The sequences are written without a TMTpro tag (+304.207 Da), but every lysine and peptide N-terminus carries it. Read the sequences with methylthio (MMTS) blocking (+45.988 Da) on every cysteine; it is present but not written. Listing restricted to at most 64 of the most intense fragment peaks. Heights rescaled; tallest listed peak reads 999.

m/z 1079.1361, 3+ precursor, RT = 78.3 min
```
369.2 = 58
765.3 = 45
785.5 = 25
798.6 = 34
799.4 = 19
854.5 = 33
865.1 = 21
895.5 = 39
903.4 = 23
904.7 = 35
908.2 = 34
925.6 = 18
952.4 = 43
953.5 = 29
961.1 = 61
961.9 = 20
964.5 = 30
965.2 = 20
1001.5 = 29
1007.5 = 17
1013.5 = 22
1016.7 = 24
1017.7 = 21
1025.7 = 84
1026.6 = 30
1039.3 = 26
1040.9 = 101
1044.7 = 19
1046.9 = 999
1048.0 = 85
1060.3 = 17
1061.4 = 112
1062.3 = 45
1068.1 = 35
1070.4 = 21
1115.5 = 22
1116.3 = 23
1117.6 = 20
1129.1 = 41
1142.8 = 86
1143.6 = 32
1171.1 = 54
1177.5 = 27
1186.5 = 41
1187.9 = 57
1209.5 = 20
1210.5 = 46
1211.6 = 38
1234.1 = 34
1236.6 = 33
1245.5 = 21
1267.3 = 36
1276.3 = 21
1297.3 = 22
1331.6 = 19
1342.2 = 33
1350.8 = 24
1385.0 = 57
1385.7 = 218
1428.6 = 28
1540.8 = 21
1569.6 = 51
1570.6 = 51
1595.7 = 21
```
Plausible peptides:
1. ESEDSETQPFDTHLEAYGPCLS(ph)PPR, probability 98%
PTMs: phosphorylation on S22; Formula: C129[13C]7H205N32[15N]2O51PS2; Precursor mass error: +0.5 ppm; Bond coverage: 10 of 24; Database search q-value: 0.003; Precursor neutral mass: 3234.386 Da; Residues whose order the peaks leave open: E1-D4, S5-Q8, P9-D11, T12-H13, P19-S22, P23-R25
Peak identities: 369.2 -> y3; 765.3 -> b4; 854.5 -> y8-98; 952.4 -> y8; 953.5 -> y8 13C; 961.1 -> b14(2+); 964.5 -> y17-98(2+); 1013.5 -> y17(2+); 1025.7 -> b15(2+); 1046.9 -> prec-98(3+); 1061.4 -> b16(2+); 1115.5 -> y9; 1142.8 -> b17(2+); 1171.1 -> b18(2+); 1186.5 -> y10; 1210.5 -> b8; 1211.6 -> b8 13C; 1385.0 -> b22-98(2+); 1428.6 -> y12; 1569.6 -> b11; 1570.6 -> b11 13C

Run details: Source organism: Homo sapiens. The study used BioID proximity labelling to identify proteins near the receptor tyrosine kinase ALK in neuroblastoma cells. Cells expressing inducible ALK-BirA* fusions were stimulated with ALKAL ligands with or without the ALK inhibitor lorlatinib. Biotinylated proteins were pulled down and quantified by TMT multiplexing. Enzyme: trypsin. These are CID spectra acquired on Orbitrap Fusion Lumos. Fragment m/z values are accurate only to about 0.5.